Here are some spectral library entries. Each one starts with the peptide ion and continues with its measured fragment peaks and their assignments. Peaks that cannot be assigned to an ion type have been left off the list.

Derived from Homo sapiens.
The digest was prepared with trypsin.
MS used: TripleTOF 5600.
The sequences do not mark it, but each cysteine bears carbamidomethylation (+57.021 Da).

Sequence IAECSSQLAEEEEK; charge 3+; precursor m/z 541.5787
86.098	294	Imm-L/I
185.129	140	b2
201.087	114	int(AE)
258.148	228	y2-18
259.091	86	int(EE)
276.158	206	y2
361.121	86	int(AEC)
405.199	147	y3
474.205	133	b4
534.236	266	y4
630.251	113	b6-18
648.271	91	b6
663.274	347	y5
734.323	999	y6
758.321	146	b7-18
776.329	333	b7
889.399	132	b8
975.454	86	y8
Confidence in the match: 0.99